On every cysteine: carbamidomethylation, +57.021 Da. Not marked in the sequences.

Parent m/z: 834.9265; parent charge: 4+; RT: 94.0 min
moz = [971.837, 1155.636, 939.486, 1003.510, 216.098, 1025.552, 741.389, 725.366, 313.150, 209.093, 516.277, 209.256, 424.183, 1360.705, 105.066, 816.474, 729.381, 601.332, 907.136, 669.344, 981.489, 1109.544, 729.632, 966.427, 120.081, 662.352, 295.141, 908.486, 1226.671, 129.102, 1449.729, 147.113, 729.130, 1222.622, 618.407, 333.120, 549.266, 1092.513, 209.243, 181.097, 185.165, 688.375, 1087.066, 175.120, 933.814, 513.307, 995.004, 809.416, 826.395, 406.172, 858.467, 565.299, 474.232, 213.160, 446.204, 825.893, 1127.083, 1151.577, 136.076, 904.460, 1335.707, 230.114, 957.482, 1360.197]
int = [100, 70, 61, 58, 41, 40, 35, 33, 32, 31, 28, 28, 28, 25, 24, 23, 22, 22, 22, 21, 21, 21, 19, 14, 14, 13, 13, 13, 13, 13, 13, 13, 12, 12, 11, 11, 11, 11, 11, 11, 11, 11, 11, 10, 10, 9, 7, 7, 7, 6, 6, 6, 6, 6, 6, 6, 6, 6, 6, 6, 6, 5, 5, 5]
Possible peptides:
- [-17.0265]-QPSQPPPQEIFVPTTKEPCHSKVPQPGNTK (strong)
Monoisotopic mass: 3335.6609 Da
Protein match: Small proline-rich protein 3 (SPRR3, Q9UBC9)
Taxon: Homo sapiens
Precursor neutral mass: 3335.677 Da
Marked peaks: {"y1": 147.113, "y5": 516.277, "y7": 741.389, "y13": 1449.729, "y13^2+": 725.366, "y16^2+": 904.460, "y18^2+": 1003.510, "y18^3+": 669.344, "y24^2+": 1360.197, "y24^3+": 907.136, "y25^3+": 939.486, "y26^3+": 971.837, "b2": 209.093, "b4": 424.183, "y1-H2O": 129.102, "y18-NH3^2+": 995.004, "b4-H2O": 406.172, "a2": 181.097, "internal SQ": 216.098, "internal PSQ-H2O": 295.141, "internal PSQ": 313.150, "internal PPPQE": 549.266, "internal PPQEI": 565.299, "internal PPPQEI": 662.352, "Imm-F": 120.081}

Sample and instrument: Derived from Homo sapiens. Experimental condition: material: stimulated saliva; extract: LysC and trypsin digest; method: nano-LC C18 reversed phase, Q Exactive HF, top12 DDA HCD. The digest was prepared with trypsin. Peptides were fragmented with HCD.